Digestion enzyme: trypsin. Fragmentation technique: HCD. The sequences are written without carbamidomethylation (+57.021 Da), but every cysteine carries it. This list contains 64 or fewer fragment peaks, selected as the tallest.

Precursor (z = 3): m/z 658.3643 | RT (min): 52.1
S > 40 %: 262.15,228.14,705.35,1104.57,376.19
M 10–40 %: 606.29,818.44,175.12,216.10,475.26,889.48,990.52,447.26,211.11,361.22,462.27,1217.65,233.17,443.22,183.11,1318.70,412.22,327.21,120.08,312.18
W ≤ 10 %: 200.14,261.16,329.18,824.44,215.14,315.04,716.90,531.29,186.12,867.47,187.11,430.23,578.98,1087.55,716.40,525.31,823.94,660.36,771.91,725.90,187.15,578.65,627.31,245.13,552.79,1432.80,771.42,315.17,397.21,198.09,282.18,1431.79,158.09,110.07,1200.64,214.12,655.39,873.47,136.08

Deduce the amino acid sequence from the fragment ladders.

Neutral precursor mass: 1972.071 Da, from m/z 658.3643 at charge 3+.

y ions, from the C-terminus, starting at water plus a proton (19.018):
y1 175.12: +156.10 = R
y2 312.18: +137.06 = H
y3 443.22: +131.04 = M
y4 606.29: +163.07 = Y
y5 705.35: +99.06 = V
y6 818.44: +113.09 = L/I
y7 889.48: +71.04 = A
y8 990.52: +101.04 = T
y9 1104.57: +114.05 = N
y10 1217.65: +113.08 = L/I
y11 1318.70: +101.05 = T
y12 1431.79: +113.09 = L/I
Going from the last y ion to the whole peptide (MH+): 541.29 = an unresolved gap

b ladder, read from the N-terminal end, beginning with a proton (1.007):
b2 228.14: +227.13 = a gap (could be A + R, or L/I + N, or Q + V, in either order)
b3 327.21: +99.07 = V
b? 655.39: +328.18 = an unresolved gap

Given the precursor mass, the b ion at 327.21 and the y ion at 1431.79 break bonds that are 215.09 apart: a gap (could be N + T, or Q + S, in either order)

These steps get as far as [227.13]V[215.09]LTLNTALVYMHR, leaving the gaps open. Read L as L or I.

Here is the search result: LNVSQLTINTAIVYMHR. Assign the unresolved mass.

LN accounts for the 227.13 gap (calc. 227.127).
SQ accounts for the 215.09 gap (calc. 215.091).
Whole peptide: calculated 1972.056 Da, measured 1972.071.

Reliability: 99%
Annotated peaks:
Imm-H	110.07
Imm-Y	136.08
y1-NH3	158.09
y1	175.12
internal NV-CO	186.12
internal VS	187.11
internal LT-CO	187.15
internal SQ-H2O	198.09
a2	200.14
b2-NH3	211.11
internal NV	214.12
internal LT	215.14
internal SQ	216.10
b2	228.14
y2	312.18
internal VSQ	315.17
b3	327.21
internal SQL	329.18
b4-NH3	397.21
internal SQLT	430.23
y3	443.22
internal AIVY	447.26
y9++	552.79
y4	606.29
b6	655.39
y5	705.35
y12++	716.40
y12++ isotope	716.90
y13-H2O++	771.42
y13-NH3++	771.91
y6	818.44
y14++	823.94
y14++ isotope	824.44
y7	889.48
y8	990.52
y9-NH3	1087.55
y9	1104.57
y10	1217.65
y11	1318.70
y12	1431.79
y12 isotope	1432.80